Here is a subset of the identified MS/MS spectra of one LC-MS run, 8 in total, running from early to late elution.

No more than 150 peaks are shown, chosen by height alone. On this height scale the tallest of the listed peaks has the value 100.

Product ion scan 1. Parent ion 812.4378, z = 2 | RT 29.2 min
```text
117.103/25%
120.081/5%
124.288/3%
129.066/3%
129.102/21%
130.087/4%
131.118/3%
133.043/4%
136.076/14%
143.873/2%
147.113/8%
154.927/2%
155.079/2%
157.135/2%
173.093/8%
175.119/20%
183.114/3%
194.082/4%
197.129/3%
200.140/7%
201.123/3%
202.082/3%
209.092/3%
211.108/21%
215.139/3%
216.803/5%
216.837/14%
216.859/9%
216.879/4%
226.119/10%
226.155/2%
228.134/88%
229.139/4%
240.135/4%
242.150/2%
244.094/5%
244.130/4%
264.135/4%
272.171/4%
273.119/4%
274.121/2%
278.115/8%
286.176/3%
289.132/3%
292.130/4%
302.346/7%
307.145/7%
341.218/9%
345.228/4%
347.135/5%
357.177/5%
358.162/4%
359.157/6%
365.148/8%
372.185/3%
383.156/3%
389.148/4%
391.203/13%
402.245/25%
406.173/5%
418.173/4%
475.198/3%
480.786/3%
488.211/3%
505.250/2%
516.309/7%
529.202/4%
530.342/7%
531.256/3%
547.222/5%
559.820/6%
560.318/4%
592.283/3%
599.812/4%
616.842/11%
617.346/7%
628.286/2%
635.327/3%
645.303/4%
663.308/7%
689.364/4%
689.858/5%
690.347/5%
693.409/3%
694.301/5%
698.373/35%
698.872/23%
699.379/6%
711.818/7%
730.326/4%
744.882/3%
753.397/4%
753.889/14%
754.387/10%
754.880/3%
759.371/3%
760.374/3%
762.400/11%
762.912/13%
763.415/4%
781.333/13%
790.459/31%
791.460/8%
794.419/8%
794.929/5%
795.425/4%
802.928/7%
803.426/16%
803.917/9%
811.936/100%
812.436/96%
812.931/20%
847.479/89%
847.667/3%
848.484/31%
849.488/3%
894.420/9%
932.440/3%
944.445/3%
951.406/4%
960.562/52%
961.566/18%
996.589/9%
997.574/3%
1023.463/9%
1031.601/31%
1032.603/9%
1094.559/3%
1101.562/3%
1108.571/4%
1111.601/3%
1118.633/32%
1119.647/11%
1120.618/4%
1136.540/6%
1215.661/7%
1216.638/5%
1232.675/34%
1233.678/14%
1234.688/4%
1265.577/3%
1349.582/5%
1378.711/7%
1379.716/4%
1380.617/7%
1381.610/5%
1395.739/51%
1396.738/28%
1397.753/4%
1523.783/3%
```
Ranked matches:
  VQYNSALGPYKGGLR as its M+1 isotope (high)
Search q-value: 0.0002; Order not shown by the fragments: G13-L14
Fragment assignments: Y immonium (136.076), y1 (175.119), a2 (200.140), internal NS (202.082), b2-NH3 (211.108), b2 (228.134), b2+i (229.139), internal ALG (242.150), internal QY-CO (264.135), internal NSA (273.119), internal YN (278.115), internal QY (292.130), y3 (345.228), internal YNS-H2O (347.135), internal YNS (365.148), y4 (402.245), internal QYN (406.173), y9^2 (480.786), b4-NH3 (488.211), y10^2 (516.309), y5 (530.342), y11^2 (559.820), y11^2+i (560.318), y12^2 (616.842), y12^2+i (617.346), b6-H2O (645.303), b6 (663.308), y13-H2O^2 (689.364), y13-NH3^2 (689.858), y6 (693.409), y13^2 (698.373), y13^2+i (698.872), y13^2+2i (699.379), y14-H2O^2 (753.397), y14-NH3^2 (753.889), y14-NH3^2+i (754.387), b7-NH3 (759.371), b7-NH3+i (760.374), y14^2 (762.400), y7 (790.459), y7+i (791.460), precursor-H2O^2 (802.928), precursor-NH3^2 (803.426), precursor^2 (811.936), precursor^2+i (812.436), precursor^2+2i (812.931), y8 (847.479), y8+i (848.484), y8+2i (849.488), y9 (960.562), y9+i (961.566), y10 (1031.601), y10+i (1032.603), y11 (1118.633), y12 (1232.675), y12+i (1233.678), y12+2i (1234.688), y13-NH3 (1378.711), y13-NH3+i (1379.716), y13 (1395.739), y13+i (1396.738), y13+2i (1397.753)

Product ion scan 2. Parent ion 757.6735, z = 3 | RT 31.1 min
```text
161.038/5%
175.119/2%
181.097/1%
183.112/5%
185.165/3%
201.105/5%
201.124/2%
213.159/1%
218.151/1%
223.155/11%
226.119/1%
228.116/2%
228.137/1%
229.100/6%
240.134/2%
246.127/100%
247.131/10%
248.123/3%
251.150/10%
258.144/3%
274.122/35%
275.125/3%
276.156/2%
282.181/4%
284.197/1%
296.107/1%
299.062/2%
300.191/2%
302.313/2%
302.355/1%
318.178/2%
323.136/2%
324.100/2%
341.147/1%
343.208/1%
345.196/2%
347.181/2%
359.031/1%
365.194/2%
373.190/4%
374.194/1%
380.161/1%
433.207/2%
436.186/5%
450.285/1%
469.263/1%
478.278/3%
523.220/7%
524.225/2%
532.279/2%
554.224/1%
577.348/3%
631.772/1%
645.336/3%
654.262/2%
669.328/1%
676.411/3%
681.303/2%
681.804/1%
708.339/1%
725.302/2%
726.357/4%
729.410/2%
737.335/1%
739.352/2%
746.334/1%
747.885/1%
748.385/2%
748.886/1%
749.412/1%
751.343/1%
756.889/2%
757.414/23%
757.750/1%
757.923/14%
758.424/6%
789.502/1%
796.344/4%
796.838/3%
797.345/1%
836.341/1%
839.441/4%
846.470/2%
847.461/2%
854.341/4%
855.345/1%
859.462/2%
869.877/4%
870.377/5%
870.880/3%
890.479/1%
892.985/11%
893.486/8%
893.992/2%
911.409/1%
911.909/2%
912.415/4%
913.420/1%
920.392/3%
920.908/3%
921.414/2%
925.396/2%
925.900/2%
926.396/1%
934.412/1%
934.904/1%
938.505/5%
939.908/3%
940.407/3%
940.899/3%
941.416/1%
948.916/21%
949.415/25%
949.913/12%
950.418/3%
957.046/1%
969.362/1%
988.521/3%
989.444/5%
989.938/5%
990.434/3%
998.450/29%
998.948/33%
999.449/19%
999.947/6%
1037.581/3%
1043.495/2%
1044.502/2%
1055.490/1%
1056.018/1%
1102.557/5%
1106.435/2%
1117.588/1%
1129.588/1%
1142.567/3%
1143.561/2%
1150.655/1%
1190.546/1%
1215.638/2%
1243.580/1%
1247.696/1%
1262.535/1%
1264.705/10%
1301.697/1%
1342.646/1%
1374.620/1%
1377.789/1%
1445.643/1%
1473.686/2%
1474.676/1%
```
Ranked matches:
  C[Carbamidomethyl]IVGTFTEVRHDEAMSC[Carbamidomethyl]EK as its M+2 isotope (high)
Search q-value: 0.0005; Order not shown by the fragments: C1-I2, T7-E8, E18-K19
Fragment assignments: internal IV-CO (185.165), internal IV (213.159), a2 (246.127), a2+i (247.131), y2-H2O (258.144), b2 (274.122), b2+i (275.125), y2 (276.156), a3 (345.196), b3 (373.190), b3+i (374.194), y3 (436.186), y4 (523.220), y4+i (524.225), y10^2 (631.772), y5 (654.262), y11^2 (681.303), y11^2+i (681.804), b12^2 (708.339), y6 (725.302), precursor-NH3^3 (751.343), y13^2 (796.344), y7-H2O (836.341), y7 (854.341), y7+i (855.345), y14^2 (869.877), y14^2+i (870.377), y14^2+2i (870.880), y15-H2O^2 (911.409), y15-H2O^2+i (911.909), y15-H2O^2+2i (912.415), y15^2 (920.392), y16-H2O^2 (939.908), y16-H2O^2+i (940.407), y16^2 (948.916), y16^2+i (949.415), y16^2+2i (949.913), y16^2+3i (950.418), y8 (969.362), y17-H2O^2 (989.444), y17-H2O^2+i (989.938), y17-H2O^2+2i (990.434), y17^2 (998.450), y17^2+i (998.948), y17^2+2i (999.449), y17^2+3i (999.947), y9 (1106.435), y10 (1262.535)

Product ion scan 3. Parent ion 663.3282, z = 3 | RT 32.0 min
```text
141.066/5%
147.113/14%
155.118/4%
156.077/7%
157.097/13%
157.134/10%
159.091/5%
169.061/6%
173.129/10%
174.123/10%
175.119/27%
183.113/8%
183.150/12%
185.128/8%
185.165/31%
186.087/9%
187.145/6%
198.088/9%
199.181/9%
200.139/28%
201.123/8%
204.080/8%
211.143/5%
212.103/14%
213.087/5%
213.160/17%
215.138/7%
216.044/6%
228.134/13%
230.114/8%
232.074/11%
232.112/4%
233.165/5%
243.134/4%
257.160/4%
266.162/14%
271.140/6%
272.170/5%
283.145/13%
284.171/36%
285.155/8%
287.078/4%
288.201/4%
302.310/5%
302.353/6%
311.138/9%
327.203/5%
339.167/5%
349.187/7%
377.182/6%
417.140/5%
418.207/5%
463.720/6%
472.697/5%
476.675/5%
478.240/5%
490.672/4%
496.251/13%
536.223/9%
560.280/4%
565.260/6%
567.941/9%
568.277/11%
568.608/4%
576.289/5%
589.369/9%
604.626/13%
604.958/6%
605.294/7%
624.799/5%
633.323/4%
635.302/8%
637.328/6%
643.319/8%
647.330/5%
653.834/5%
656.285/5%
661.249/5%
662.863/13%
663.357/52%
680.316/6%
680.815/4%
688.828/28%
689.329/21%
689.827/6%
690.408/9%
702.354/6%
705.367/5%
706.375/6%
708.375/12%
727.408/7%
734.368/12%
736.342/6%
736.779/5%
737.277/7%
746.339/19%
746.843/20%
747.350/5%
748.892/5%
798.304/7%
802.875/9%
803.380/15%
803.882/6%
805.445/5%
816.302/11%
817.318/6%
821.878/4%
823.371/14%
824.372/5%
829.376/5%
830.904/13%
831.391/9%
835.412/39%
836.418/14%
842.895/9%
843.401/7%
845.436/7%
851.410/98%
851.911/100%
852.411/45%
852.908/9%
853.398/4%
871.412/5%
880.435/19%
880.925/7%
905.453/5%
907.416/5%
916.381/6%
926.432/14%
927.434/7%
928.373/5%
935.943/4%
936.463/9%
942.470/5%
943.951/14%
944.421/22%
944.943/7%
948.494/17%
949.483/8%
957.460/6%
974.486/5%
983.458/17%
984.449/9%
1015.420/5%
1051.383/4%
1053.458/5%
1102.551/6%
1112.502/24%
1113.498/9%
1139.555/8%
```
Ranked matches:
  VGQPLDQEC[Carbamidomethyl]WSQINRR as its M+2 isotope (high)
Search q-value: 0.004; Order not shown by the fragments: C9-R15
Fragment assignments: b2 (157.097), W immonium (159.091), y1 (175.119), a3 (257.160), b3 (285.155), y8^2 (560.280), y13^3 (567.941), y13^3+i (568.277), y13^3+2i (568.608), y9^2 (624.799), y10-NH3^2 (680.316), y10-NH3^2+i (680.815), y10^2 (688.828), y10^2+i (689.329), y10^2+2i (689.827), y11^2 (746.339), y11^2+i (746.843), y11^2+2i (747.350), y12^2 (802.875), y12^2+i (803.380), y12^2+2i (803.882), y13-NH3^2 (842.895), y13-NH3^2+i (843.401), y13^2 (851.410), y13^2+i (851.911), y13^2+2i (852.411), y13^2+3i (852.908), y15^2 (943.951)

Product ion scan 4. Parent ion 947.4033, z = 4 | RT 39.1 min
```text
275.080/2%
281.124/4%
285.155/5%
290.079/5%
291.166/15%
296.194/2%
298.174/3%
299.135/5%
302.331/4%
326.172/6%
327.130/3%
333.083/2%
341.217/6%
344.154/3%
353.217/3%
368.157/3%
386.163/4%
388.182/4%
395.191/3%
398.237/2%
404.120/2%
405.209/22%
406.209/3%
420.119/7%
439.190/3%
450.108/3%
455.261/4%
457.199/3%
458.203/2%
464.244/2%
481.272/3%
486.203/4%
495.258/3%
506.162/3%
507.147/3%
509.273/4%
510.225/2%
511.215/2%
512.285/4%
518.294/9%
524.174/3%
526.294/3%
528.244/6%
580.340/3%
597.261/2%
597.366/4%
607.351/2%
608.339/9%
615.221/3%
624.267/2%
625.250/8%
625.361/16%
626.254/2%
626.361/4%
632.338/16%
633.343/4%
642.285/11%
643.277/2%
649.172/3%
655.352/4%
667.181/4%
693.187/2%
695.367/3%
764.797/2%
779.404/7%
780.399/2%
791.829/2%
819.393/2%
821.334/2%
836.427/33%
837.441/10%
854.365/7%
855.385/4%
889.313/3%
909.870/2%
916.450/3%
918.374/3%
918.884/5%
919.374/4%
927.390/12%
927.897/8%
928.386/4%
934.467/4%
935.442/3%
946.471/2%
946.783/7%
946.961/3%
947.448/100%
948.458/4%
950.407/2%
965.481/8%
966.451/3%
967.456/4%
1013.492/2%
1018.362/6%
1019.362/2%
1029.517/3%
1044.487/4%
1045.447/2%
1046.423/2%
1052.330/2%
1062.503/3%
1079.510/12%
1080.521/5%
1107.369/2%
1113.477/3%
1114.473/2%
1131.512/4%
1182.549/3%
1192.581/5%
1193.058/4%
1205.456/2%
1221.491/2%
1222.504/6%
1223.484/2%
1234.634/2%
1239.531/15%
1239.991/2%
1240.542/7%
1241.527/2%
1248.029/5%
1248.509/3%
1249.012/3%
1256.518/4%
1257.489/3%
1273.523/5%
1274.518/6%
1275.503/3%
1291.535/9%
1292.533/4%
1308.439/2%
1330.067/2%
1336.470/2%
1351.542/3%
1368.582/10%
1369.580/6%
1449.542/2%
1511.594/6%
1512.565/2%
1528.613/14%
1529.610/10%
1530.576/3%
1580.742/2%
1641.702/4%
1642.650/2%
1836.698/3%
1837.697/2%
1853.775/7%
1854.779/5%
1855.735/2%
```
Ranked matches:
  VQLNGISC[Carbamidomethyl]GDSC[Carbamidomethyl]PSNSAANPDIC[Carbamidomethyl]EC[Carbamidomethyl]NEGFNLNSGK as its M+1 isotope (fairly high)
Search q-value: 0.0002; Order not shown by the fragments: V1-L3, S7-D10, P13-N19, P20-D21, S33-K35
Fragment assignments: internal C[Carbamidomethyl]N (275.080), internal PSN-H2O (281.124), internal LNG (285.155), internal C[Carbamidomethyl]E (290.079), y3 (291.166), internal PSN (299.135), internal PDI (326.172), internal NPD (327.130), internal C[Carbamidomethyl]GD (333.083), b3 (341.217), internal NSAA (344.154), y4-NH3 (388.182), internal LNGI (398.237), internal EC[Carbamidomethyl]N (404.120), y4 (405.209), y4+i (406.209), internal SC[Carbamidomethyl]GD (420.119), internal C[Carbamidomethyl]EC[Carbamidomethyl] (450.108), b4 (455.261), internal PDIC[Carbamidomethyl] (486.203), b5-NH3 (495.258), b5 (512.285), y5 (518.294), internal PSNSAA (528.244), b6-H2O (607.351), b6-NH3 (608.339), b6 (625.361), b6+i (626.361), y6 (632.338), y6+i (633.343), b7-NH3 (695.367), y7 (779.404), y8-NH3 (819.393), y8 (836.427), y16-NH3^2 (918.884), y16^2 (927.390), y16^2+i (927.897), y9 (965.481), b10 (1044.487), y10 (1079.510), y10+i (1080.521), b11 (1131.512), y11-NH3 (1222.504), y11 (1239.531), y11+i (1240.542), y23^2 (1248.029), b12-H2O (1273.523), b12-NH3 (1274.518), b12 (1291.535), b12+i (1292.533), y12-NH3 (1351.542), y12 (1368.582), y12+i (1369.580), y13-NH3 (1511.594), y13 (1528.613), y13+i (1529.610), y14 (1641.702), y16 (1853.775), y16+i (1854.779)

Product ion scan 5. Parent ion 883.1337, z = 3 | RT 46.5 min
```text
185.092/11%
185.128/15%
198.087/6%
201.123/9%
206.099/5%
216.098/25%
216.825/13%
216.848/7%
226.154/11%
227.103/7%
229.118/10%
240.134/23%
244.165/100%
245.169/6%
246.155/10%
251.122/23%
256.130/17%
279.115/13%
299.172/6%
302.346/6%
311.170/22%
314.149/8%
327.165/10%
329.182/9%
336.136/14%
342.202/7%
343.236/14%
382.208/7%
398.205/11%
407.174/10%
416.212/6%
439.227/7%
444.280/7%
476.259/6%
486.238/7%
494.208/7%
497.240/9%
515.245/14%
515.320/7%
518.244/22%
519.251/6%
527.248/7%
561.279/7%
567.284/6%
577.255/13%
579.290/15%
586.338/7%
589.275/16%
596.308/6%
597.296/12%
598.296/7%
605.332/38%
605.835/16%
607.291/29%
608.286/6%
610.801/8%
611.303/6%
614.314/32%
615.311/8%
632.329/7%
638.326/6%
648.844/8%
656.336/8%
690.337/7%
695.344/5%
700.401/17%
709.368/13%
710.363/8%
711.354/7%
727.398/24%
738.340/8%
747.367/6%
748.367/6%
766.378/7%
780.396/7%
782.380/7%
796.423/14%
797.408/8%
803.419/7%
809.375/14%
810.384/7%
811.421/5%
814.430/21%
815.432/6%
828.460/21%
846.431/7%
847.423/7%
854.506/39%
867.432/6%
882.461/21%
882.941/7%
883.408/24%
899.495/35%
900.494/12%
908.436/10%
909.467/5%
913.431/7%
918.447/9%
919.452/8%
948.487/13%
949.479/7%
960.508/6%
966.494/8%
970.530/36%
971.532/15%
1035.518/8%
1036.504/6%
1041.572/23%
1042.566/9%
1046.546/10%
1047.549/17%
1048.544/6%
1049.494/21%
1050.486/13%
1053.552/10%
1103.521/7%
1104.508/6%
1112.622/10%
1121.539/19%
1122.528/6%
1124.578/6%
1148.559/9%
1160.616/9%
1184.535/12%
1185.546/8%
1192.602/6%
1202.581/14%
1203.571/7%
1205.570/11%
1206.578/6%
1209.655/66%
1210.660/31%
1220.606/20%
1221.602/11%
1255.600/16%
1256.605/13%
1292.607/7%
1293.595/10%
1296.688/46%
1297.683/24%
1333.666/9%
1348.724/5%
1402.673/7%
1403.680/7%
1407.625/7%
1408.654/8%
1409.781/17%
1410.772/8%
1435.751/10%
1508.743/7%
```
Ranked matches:
  MFGASLP[Oxidation]TTTNVISPAAAAQNAATVPK as its M+2 isotope (fairly high)
Organism: Giardia duodenalis; Order not shown by the fragments: M1-F2, P7-V12, N21-A22, P26-K27
Fragment assignments: internal GAS-H2O (198.087), internal GAS (216.098), y2-H2O (226.154), internal PAA (240.134), y2 (244.165), y2+i (245.169), a2 (251.122), internal SPA (256.130), b2 (279.115), internal PAAA (311.170), internal SPAA (327.165), internal GASL (329.182), b3 (336.136), y3 (343.236), internal PAAAA (382.208), b4 (407.174), internal TTNV (416.212), y4 (444.280), b5 (494.208), y5 (515.320), b6-H2O (589.275), y13^2 (605.332), y13^2+i (605.835), b6 (607.291), y14^2 (648.844), y7 (700.401), y17-NH3^2 (803.419), y8-NH3 (811.421), y8 (828.460), precursor^3 (882.461), y9 (899.495), y9+i (900.494), y10 (970.530), y10+i (971.532), y11 (1041.572), y12 (1112.622), y13 (1209.655), y13+i (1210.660), y14 (1296.688), y14+i (1297.683), y15 (1409.781)

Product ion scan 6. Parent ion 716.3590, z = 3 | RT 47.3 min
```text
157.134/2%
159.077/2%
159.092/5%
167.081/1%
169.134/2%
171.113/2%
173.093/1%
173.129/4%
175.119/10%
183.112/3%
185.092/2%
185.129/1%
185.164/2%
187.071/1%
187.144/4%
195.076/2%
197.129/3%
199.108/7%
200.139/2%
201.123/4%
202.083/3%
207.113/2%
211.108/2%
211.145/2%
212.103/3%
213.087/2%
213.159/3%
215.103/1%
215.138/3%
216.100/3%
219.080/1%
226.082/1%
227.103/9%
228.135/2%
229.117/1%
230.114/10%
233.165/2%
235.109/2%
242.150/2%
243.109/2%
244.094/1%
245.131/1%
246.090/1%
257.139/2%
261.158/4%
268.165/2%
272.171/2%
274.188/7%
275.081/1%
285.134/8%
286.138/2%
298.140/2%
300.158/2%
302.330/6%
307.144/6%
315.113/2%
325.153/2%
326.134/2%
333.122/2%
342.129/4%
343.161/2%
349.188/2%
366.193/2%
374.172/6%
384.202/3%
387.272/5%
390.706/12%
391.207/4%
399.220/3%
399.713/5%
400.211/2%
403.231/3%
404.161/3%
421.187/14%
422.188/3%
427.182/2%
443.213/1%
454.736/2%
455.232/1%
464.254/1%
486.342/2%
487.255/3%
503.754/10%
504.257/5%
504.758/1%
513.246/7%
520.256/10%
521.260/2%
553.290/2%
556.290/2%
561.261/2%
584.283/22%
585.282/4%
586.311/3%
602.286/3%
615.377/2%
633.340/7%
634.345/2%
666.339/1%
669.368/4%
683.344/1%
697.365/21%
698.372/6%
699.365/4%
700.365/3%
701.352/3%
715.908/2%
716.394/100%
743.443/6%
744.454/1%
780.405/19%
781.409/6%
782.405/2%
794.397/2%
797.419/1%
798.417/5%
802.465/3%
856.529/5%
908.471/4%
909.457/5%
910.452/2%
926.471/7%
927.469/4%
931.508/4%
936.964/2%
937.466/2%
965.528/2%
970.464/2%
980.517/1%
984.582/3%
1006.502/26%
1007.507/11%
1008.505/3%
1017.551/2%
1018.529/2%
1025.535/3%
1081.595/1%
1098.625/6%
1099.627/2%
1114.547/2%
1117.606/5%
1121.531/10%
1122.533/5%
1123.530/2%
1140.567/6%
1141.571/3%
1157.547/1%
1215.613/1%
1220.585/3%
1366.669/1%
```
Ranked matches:
  HFVEALTQVDPEFLVNC[Carbamidomethyl]K as its M+1 isotope (high)
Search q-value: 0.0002; Order not shown by the fragments: H1-F2, C17-K18
Fragment assignments: internal AL-CO (157.134), internal DP-CO (185.092), internal AL (185.129), internal LV-CO (185.164), internal LT-CO (187.144), internal LT-H2O (197.129), internal PE-CO (199.108), internal QV-CO (200.139), internal VE-CO (201.123), internal VE-H2O (211.108), internal TQ-H2O (212.103), internal DP (213.087), internal LV (213.159), internal VD (215.103), internal LT (215.138), internal PE (227.103), internal QV (228.135), internal VE (229.117), internal TQ (230.114), internal FL-CO (233.165), a2 (257.139), internal FL (261.158), internal NC[Carbamidomethyl] (275.081), b2 (285.134), b2+i (286.138), y2 (307.144), internal DPE (342.129), internal QVD (343.161), b6^2 (349.188), b3-H2O (366.193), internal PEF (374.172), b3 (384.202), y6^2 (390.706), y6^2+i (391.207), b7^2 (399.713), b7^2+i (400.211), y3-NH3 (404.161), y3 (421.187), y3+i (422.188), b8-H2O^2 (454.736), internal PEFL (487.255), y8^2 (503.754), y8^2+i (504.257), y8^2+2i (504.758), b4 (513.246), y4 (520.256), y4+i (521.260), a5 (556.290), y9^2 (561.261), b5 (584.283), b5+i (585.282), y10-NH3^2 (602.286), y5 (633.340), y5+i (634.345), a6 (669.368), b6 (697.365), b6+i (698.372), internal PEFLVN (700.365), y6 (780.405), y6+i (781.409), y6+2i (782.405), b7 (798.417), b8-H2O (908.471), y7 (909.457), b8 (926.471), b8+i (927.469), y8 (1006.502), y8+i (1007.507), y8+2i (1008.505), b9 (1025.535), y9 (1121.531), y9+i (1122.533), y9+2i (1123.530), b10 (1140.567), b10+i (1141.571), y10 (1220.585), b12 (1366.669)

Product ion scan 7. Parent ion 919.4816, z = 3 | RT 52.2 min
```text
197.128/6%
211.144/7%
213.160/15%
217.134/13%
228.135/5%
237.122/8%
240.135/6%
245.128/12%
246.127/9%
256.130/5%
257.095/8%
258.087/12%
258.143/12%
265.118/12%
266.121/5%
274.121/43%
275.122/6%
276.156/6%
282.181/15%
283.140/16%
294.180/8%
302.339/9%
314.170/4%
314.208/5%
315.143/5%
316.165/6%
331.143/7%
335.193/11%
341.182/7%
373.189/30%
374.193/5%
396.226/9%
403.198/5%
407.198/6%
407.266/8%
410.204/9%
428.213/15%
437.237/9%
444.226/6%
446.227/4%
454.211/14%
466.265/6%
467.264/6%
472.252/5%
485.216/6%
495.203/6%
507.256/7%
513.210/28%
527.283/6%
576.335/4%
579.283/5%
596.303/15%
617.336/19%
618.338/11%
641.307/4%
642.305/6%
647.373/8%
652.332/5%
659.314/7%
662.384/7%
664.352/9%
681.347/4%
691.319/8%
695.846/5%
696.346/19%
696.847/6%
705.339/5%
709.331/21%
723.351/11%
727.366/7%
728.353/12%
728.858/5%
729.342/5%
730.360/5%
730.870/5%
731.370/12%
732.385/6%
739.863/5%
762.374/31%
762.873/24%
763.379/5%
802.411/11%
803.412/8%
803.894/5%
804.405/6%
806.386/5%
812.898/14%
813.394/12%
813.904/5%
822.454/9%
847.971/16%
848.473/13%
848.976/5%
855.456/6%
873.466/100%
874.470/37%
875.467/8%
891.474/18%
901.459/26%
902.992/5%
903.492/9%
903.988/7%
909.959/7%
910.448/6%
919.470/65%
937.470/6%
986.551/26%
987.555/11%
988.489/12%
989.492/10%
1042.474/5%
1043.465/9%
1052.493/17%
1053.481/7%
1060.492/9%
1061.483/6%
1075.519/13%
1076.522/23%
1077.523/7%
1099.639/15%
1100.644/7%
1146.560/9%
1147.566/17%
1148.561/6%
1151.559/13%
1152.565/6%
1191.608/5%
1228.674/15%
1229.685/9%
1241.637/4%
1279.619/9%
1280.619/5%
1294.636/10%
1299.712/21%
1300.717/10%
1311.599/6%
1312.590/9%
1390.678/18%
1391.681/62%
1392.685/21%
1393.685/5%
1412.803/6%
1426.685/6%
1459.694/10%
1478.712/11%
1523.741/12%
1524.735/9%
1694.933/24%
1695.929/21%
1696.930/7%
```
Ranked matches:
  LC[Carbamidomethyl]VANTSWQPANLAEIIPEATKAEK as its M+2 isotope (high)
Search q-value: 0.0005; Order not shown by the fragments: L1-C2, N5-T6, S7-Q9, P10-N12, P18-E19, T21-A23, E24-K25
Fragment assignments: a2 (246.127), y2-H2O (258.143), b2 (274.121), b2+i (275.122), y2 (276.156), internal PAN (283.140), internal LAE (314.170), internal C[Carbamidomethyl]VA (331.143), b3 (373.189), b3+i (374.193), internal PANL (396.226), internal NLAE (428.213), y8^2 (437.237), b4 (444.226), internal PANLA (467.264), internal PEATK (527.283), y5 (576.335), internal PANLAE (596.303), b6-H2O (641.307), b6-H2O+i (642.305), y6 (647.373), b6 (659.314), y16^2 (847.971), y16^2+i (848.473), y16^2+2i (848.976), y8-H2O (855.456), y8 (873.466), y8+i (874.470), y8+2i (875.467), y17-H2O^2 (902.992), y17-NH3^2 (903.492), y17-NH3^2+i (903.988), y9 (986.551), y9+i (987.555), b9-H2O (1042.474), b9-NH3 (1043.465), b9 (1060.492), y10 (1099.639), y10+i (1100.644), y21-NH3^2 (1147.566), y22^2 (1191.608), y11 (1228.674), y11+i (1229.685), y12 (1299.712), y12+i (1300.717), y13 (1412.803), y16 (1694.933), y16+i (1695.929), y16+2i (1696.930)

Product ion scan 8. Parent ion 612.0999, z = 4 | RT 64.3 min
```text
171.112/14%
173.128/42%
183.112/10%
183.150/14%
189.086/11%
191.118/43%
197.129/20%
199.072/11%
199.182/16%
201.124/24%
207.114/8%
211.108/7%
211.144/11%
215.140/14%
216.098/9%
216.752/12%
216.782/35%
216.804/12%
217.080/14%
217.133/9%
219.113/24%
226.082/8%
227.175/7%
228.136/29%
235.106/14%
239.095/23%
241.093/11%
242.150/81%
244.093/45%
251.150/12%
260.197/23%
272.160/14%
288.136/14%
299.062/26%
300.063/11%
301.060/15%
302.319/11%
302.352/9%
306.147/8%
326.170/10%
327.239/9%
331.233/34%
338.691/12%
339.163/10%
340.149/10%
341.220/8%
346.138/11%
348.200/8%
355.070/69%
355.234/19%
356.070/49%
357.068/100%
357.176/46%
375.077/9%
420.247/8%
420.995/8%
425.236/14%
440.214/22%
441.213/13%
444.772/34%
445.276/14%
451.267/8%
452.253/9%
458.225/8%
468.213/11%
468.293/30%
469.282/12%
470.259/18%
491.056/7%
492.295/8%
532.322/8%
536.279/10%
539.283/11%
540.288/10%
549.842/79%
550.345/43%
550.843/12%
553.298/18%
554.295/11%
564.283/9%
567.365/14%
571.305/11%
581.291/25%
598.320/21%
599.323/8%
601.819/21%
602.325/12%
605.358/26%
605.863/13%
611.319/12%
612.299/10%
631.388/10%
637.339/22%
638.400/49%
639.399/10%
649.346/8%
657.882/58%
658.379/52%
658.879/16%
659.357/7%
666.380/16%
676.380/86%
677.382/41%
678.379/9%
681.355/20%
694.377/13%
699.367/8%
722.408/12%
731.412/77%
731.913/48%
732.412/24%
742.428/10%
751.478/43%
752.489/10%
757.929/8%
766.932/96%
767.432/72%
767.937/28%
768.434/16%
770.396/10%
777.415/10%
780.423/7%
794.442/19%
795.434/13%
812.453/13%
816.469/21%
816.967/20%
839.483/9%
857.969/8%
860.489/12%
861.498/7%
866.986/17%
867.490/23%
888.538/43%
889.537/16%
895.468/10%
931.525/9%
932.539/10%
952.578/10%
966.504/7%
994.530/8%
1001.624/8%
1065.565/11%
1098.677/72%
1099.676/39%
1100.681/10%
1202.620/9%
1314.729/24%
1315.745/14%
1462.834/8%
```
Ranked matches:
  GAILNELTVAFSEPIHIAVHALK as its M+2 isotope (high)
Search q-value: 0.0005; Order not shown by the fragments: G1-I3, S12-E13, L22-K23
Fragment assignments: internal VA (171.112), internal TV-CO (173.128), internal TV-H2O (183.112), internal PI-CO (183.150), internal SE-CO (189.086), internal AF-CO (191.118), internal LT-H2O (197.129), internal SE-H2O (199.072), internal IL-CO (199.182), internal TV (201.124), internal FS-CO (207.114), internal PI (211.144), internal LT (215.140), internal NE-CO (216.098), internal SE (217.080), internal AF (219.113), internal NE-H2O (226.082), internal IL (227.175), internal LN (228.136), internal FS (235.106), b3 (242.150), internal NE (244.093), internal IH (251.150), y2 (260.197), internal TVA (272.160), internal AFS-H2O (288.136), internal AFS (306.147), a4 (327.239), y3 (331.233), internal ILN (341.220), internal PIH (348.200), b4 (355.234), internal LNE (357.176), y8^2 (444.772), y8^2+i (445.276), b5-H2O (451.267), b5-NH3 (452.253), internal NELT (458.225), y4 (468.293), b5 (469.282), internal ILNE (470.259), internal PIHIA (532.322), y10^2 (549.842), y10^2+i (550.345), y10^2+2i (550.843), y5 (567.365), b6-NH3 (581.291), b6 (598.320), b6+i (599.323), y11-H2O^2 (605.358), y11-H2O^2+i (605.863), y6 (638.400), y6+i (639.399), y12^2 (657.882), y12^2+i (658.379), y12^2+2i (658.879), b7-NH3 (694.377), y13-H2O^2 (722.408), y13^2 (731.412), y13^2+i (731.913), y13^2+2i (732.412), y7 (751.478), y14-H2O^2 (757.929), y14^2 (766.932), y14^2+i (767.432), y14^2+2i (767.937), y14^2+3i (768.434), b8-H2O (794.442), b8-NH3 (795.434), b8 (812.453), y15^2 (816.469), y15^2+i (816.967), y16^2 (866.986), y16^2+i (867.490), y8 (888.538), y8+i (889.537), y9 (1001.624), y10 (1098.677), y10+i (1099.676), y10+2i (1100.681)

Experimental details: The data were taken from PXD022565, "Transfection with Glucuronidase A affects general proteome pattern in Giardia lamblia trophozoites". Sample origin: Giardia duodenalis assemblage B. Sample details: strain: WBC6; material: trophozoites; genotype: wild type (untransfected); medium: modified TYI-S-33. Digestion enzyme: trypsin. The instrument in this experiment was Q Exactive HF; ions were fragmented by HCD.